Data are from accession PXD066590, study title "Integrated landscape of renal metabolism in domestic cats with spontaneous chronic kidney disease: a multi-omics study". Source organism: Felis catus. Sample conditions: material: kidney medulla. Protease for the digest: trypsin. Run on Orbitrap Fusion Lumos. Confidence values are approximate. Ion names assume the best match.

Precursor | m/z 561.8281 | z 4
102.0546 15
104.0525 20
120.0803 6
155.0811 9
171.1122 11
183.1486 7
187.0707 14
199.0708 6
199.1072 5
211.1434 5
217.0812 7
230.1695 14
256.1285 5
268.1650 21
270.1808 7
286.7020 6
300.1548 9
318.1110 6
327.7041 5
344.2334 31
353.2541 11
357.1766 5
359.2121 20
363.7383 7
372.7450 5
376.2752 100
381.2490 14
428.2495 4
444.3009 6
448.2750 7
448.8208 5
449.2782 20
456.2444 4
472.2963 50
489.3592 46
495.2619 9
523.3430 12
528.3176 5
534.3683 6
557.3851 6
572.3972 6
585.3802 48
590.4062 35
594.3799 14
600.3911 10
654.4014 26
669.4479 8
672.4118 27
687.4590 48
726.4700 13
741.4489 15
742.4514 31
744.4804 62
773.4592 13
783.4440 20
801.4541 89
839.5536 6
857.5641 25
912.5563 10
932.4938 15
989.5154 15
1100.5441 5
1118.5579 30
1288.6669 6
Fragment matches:
376.28	y1 +K[TMT6plex]
489.36	y2 +I
590.41	y3 +T
687.46	y4 +P
344.23	y4^2
744.48	y5 +G
372.75	y5^2
857.56	y6 +L
359.21	b1 +[TMT6plex]-E
472.30	b2 +I
585.38	b3 +I
672.41	b4 +S
801.45	b5 +E
932.49	b6 +M
989.52	b7 +G
1118.56	b8 +E
1288.67	b10 +LG
572.40	y3-18
286.70	y3-18^2
669.45	y4-18
726.47	y5-18
363.74	y5-18^2
839.55	y6-18
654.40	b4-18
783.44	b5-18
1100.54	b8-18
444.30	a2
557.39	a3
773.46	a5
155.08	GP internal
171.11	LG internal
187.07	GE internal
199.07	SE-18 internal
199.11	PT internal
217.08	SE internal
256.13	GPT internal
268.17	LGP internal
270.18	LGV internal
300.15	GEL internal
318.11	EMG internal
357.18	GELG internal
102.05	imm E
104.05	imm M
230.17	tag ion
Top candidate: [TMT6plex]-EIISEMGELGVLGPTIK[TMT6plex]
Conf.: very strong
Alternative assignments: none found
Elemental formula: C95[13C]8H176N20[15N]2O30S
Matched intensity: 82%
Bond coverage: 15 of 16
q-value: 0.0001
Source protein: Glutaryl-CoA dehydrogenase, mitochondrial (GCDH, A0ABI8ARR6)
Observed mass: 2243.283 Da